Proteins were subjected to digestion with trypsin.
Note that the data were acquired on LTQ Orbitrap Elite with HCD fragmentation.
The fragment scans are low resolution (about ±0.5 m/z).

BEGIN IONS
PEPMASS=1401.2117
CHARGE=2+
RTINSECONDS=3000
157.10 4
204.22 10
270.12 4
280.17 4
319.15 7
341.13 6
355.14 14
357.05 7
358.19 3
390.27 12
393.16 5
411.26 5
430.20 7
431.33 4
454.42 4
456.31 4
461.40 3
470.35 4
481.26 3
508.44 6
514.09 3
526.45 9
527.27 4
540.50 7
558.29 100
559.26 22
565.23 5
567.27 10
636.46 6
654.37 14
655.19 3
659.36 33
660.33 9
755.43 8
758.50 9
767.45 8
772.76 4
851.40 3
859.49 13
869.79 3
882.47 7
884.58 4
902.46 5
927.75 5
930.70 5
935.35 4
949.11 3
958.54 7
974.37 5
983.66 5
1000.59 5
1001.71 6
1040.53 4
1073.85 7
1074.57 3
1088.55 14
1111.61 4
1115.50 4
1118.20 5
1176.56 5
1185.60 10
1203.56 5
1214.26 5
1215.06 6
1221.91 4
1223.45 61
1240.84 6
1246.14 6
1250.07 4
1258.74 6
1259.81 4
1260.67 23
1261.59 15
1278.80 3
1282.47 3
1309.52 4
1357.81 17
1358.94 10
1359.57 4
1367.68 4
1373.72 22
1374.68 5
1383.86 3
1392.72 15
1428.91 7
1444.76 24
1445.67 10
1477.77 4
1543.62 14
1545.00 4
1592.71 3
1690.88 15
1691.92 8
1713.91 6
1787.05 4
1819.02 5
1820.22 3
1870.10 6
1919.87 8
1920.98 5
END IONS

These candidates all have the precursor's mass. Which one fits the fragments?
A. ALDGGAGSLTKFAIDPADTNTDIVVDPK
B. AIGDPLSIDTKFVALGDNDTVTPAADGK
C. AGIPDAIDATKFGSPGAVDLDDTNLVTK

Answer: B
Match counts for b and y ions: 8 for A, 35 for B and 4 for C.

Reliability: 99%
Annotated peaks: 204.22 is y2 +GK; 319.15 is y3 +D; 390.27 is y4 +A; 461.40 is y5 +A; 558.29 is y6 +P; 659.36 is y7 +T; 758.50 is y8 +V; 859.49 is y9 +T; 1088.55 is y11 +ND; 1203.56 is y12 +D; 1260.67 is y13 +G; 1373.72 is y14 +L; 1444.76 is y15 +A; 1543.62 is y16 +V; 1690.88 is y17 +F; 1819.02 is y18 +K; 1919.87 is y19 +T; 1074.57 is y21^2 +ID; 1118.20 is y22^2 +S; 1223.45 is y24^2 +PL; 454.42 is b5; 567.27 is b6 +L; 654.37 is b7 +S; 767.45 is b8 +I; 882.47 is b9 +D; 983.66 is b10 +T; 1111.61 is b11 +K; 1258.74 is b12 +F; 1357.81 is b13 +V; 1428.91 is b14 +A; 1713.91 is b17 +LGD; 1185.60 is y12-H2O; 636.46 is b7-H2O; 1240.84 is b12-H2O; 157.10 is a2; 559.26 is y6 iso1; 655.19 is b7 iso1; 660.33 is y7 iso1; 1259.81 is b12 iso1; 1261.59 is y13 iso1; 1358.94 is b13 iso1; 1374.68 is y14 iso1; 1445.67 is y15 iso1; 1691.92 is y17 iso1; 1920.98 is y19 iso1